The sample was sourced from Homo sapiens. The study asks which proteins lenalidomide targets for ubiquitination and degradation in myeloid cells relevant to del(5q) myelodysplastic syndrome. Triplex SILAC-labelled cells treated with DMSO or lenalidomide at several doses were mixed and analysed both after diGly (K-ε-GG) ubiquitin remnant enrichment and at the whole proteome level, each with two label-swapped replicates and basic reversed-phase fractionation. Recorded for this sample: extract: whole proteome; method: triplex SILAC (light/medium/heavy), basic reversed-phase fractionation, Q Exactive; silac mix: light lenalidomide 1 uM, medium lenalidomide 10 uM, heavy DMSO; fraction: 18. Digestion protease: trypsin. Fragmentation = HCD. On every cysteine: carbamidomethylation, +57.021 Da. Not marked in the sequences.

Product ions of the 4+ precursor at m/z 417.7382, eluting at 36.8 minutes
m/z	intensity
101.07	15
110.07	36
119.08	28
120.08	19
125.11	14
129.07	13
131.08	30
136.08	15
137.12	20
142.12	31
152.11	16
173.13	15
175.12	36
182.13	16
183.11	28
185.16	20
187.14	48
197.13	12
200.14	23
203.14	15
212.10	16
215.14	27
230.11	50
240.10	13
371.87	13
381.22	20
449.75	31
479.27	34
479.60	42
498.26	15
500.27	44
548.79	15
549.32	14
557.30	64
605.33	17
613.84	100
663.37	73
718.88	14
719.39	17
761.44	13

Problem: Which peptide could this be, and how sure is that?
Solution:
1) LTQVLNTHYVAPRR, very strong

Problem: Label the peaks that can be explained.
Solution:
- 613.84: y10++
- 663.37: y11++
- 557.30: y9++
- 230.11: internal TQ
- 187.14: a2+
- 500.27: y8++
- 110.07: imm. H
- 175.12: y1+
- 449.75: y7++
- 215.14: b2+
- 381.22: y6++
- 719.39: y12-NH3++ M+1
- 605.33: y10-NH3++
- 212.10: internal TQ-H2O
- 101.07: imm. Q
- 548.79: y9-NH3++
- 136.08: imm. Y
- 718.88: y12-NH3++
- 761.44: y6+
- 371.87: y9+++
- 197.13: b2-H2O+